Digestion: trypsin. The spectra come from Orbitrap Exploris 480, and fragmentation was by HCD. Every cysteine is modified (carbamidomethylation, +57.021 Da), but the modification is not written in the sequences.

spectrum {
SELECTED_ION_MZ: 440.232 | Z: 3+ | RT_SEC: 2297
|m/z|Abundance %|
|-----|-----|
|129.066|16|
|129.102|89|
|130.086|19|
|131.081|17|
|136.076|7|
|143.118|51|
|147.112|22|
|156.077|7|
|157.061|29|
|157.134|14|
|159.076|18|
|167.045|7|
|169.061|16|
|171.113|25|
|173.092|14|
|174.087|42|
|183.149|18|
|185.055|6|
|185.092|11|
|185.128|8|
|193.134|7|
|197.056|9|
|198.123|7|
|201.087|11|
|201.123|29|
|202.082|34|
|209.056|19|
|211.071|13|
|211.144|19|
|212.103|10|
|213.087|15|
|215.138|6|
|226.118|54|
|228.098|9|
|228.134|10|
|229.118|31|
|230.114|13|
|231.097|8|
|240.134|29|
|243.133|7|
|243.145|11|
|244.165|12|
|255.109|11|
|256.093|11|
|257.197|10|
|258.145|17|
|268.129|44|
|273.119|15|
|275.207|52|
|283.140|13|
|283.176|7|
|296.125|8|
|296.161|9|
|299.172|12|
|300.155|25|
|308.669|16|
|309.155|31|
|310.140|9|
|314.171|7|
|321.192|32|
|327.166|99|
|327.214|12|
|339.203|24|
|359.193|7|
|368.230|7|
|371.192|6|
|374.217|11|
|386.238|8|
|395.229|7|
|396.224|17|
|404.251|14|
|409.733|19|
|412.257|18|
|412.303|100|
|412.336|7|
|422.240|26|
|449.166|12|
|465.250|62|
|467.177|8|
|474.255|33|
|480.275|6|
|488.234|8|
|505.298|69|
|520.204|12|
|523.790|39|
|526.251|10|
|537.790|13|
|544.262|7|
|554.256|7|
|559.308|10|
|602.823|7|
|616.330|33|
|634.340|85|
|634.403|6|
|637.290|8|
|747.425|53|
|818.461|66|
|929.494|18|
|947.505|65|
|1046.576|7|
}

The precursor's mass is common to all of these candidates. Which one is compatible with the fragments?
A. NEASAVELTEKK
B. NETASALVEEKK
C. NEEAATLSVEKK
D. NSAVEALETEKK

It's D: NSAVEALETEKK. Ion matches (b and y): 7 for A, 4 for B, 4 for C and 17 for D.

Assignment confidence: 0.99
What each peak is:
ion	m/z
y1	147.11
y2	275.21
y3	404.25
y4	505.30
y5	634.34
y6	747.43
y6++	374.22
y7	818.46
y7++	409.73
y8	947.51
y8++	474.26
y9	1046.58
y9++	523.79
y10++	559.31
y11++	602.82
b2	202.08
b3	273.12
y1-H2O	129.10
y1-NH3	130.09
y2-H2O	257.20
y3-H2O	386.24
y5-H2O	616.33
y5-H2O++	308.67
y8-H2O	929.49
y8-H2O++	465.25
b2-NH3	185.06
b3-H2O	255.11
b3-NH3	256.09
b6-H2O	554.26
a2	174.09
internal SA-CO	131.08
internal AV-CO	143.12
internal AL-CO	157.13
internal SA	159.08
internal AV	171.11
internal EA-CO	173.09
internal AL	185.13
internal EA	201.09
internal VE-CO	201.12
internal ET-H2O	213.09
internal LE-CO	215.14
internal VE	229.12
internal ET	231.10
internal EK-H2O	240.13
internal LE	243.13
internal EK	258.15
internal EAL-H2O	296.16
internal AVE	300.16
internal EAL	314.17
internal TEK	359.19
internal AVEA	371.19
internal ETEK	488.23